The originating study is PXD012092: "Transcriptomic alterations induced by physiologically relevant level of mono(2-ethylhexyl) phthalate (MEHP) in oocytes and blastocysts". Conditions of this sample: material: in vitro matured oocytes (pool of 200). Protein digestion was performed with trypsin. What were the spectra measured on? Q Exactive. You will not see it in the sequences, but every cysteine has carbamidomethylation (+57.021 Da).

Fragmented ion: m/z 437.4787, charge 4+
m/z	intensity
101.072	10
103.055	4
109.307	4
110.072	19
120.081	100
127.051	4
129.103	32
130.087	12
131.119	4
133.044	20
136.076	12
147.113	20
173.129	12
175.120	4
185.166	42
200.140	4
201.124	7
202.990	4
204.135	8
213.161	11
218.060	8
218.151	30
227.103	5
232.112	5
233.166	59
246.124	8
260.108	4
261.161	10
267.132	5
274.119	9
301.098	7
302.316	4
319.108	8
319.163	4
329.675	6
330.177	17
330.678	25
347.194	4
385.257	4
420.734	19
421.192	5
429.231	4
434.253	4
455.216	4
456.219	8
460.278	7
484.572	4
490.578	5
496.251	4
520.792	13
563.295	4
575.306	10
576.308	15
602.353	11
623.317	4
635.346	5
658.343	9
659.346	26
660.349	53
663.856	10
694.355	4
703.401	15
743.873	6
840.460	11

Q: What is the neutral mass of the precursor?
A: 1745.886 Da, calculated as (m/z − 1.00728) × 4.

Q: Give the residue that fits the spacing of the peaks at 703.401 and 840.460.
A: The residue mass of histidine (H) is 137.059, which matches the gap of 137.059.

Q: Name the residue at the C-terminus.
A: It is lysine (K).

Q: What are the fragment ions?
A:
Imm-Q 101.072
Imm-H 110.072
Imm-F 120.081
y(1)-H2O 129.103
y(1)-NH3 130.087
Imm-C(cam) 133.044
y(1) 147.113
y(2)-H2O 200.140
y(2)-NH3 201.124
internal CG 218.060
y(2) 218.151
a(2) 233.166
b(2) 261.161
internal CGT-H2O 301.098
internal CGT 319.108
y(3) 347.194
y(7)^2 420.734
b(3) 421.192
y(4) 460.278
y(13)^3 496.251
y(9)^2 520.792
y(5) 575.306
y(10)-NH3^2 576.308
y(11)^2 635.346
y(12)^2 663.856
y(6) 703.401
y(13)^2 743.873
y(7) 840.460

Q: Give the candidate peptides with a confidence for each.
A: FICGTQSIHKDLEAK
Match confidence: 0.99

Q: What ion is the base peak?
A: m/z 120.081 is assigned as Imm-F, that is, the immonium ion of phenylalanine.

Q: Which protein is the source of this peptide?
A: 2-amino-3-ketobutyrate coenzyme A ligase, mitochondrial (GCAT, Q0P5L8), residues 104 to 118.

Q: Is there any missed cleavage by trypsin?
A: 1 missed, following K10.

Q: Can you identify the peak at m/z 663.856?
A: Ion y(12)^2 is the peak at m/z 663.856: the last 12 residues (GTQSIHKDLEAK), charge 2+.